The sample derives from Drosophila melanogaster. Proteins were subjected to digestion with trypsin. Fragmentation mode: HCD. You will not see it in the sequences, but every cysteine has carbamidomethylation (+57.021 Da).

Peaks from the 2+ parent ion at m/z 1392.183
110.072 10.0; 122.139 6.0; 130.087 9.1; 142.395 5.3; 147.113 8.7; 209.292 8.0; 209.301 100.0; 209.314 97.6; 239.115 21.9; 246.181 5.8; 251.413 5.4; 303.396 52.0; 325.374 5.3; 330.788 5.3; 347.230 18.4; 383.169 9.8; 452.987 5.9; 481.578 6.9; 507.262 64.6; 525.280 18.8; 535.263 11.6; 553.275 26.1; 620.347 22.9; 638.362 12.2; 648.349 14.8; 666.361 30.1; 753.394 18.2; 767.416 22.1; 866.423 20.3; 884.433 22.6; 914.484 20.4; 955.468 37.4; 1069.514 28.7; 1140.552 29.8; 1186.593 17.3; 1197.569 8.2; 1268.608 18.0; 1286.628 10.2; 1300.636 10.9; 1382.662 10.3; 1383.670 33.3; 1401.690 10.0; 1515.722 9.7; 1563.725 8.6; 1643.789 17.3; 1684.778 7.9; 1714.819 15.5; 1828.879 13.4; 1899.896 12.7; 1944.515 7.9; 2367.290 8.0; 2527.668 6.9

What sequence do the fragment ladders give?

Precursor m/z 1392.183 at 2+ works out to 2782.351 Da neutral mass.

y series (read from the C-terminus; start 19.018, water plus a proton):
y1 147.113: +128.095 = K
y2 246.181: +99.068 = V
y3 347.230: +101.049 = T
y4 507.262: +160.032 = C(+57.02)
y5 620.347: +113.085 = L/I
y6 767.416: +147.069 = F
y7 914.484: +147.068 = F
y ion 1186.593: +272.109 = residues not identified by this step
y ion 1300.636: +114.043 = N
y ion 1401.690: +101.054 = T
y ion 1515.722: +114.032 = N
y ion 1643.789: +128.067 = maybe Q, or A + G; order not shown
y ion 1714.819: +71.030 = A
y ion 1828.879: +114.060 = N
y ion 1899.896: +71.017 = A
Step from the final y ion to the whole peptide (MH+): 883.46 = residues not identified by this step

In the b series, reading runs from the N-terminus and begins at a proton (1.007):
b2 239.115: +238.108 = maybe H + T; order not shown
b4 383.169: +144.054 = maybe G + S; order not shown
b6 553.275: +170.106 = maybe A + V, or G + L/I; order not shown
b7 666.361: +113.086 = L/I
b8 753.394: +87.033 = S
b9 884.433: +131.039 = M
b10 955.468: +71.035 = A
b11 1069.514: +114.046 = N
b12 1140.552: +71.038 = A
b13 1197.569: +57.017 = G
b14 1268.608: +71.039 = A
b15 1382.662: +114.054 = N

These singly charged ions give only part of the sequence: [238.108][144.054][170.106]LSMANAGANTN[272.109]FFLCTVK. L = Leu or Ile.

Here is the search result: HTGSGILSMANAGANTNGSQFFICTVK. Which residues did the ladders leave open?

The gap of 238.108 is HT, calculated 238.107.
The gap of 144.054 is GS, calculated 144.053.
The gap of 170.106 is GI, calculated 170.106.
The gap of 272.109 is GSQ, calculated 272.112.
Whole peptide: calculated 2782.317 Da, measured 2782.351.

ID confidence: fairly confident, 90%
Annotation: y1 at 147.113 | y2 at 246.181 | y3 at 347.230 | y4 at 507.262 | y5 at 620.347 | y6 at 767.416 | y7 at 914.484 | y10 at 1186.593 | y11 at 1300.636 | y12 at 1401.690 | y13 at 1515.722 | y15 at 1643.789 | y16 at 1714.819 | y17 at 1828.879 | y18 at 1899.896 | b2 at 239.115 | b4 at 383.169 | b6 at 553.275 | b7 at 666.361 | b8 at 753.394 | b9 at 884.433 | b10 at 955.468 | b11 at 1069.514 | b12 at 1140.552 | b13 at 1197.569 | b14 at 1268.608 | b15 at 1382.662 | y1-NH3 at 130.087 | b6-H2O at 535.263 | b7-H2O at 648.349 | b9-H2O at 866.423 | a6 at 525.280 | a7 at 638.362 | precursor-NH3^2 at 1383.670 | imm(H) at 110.072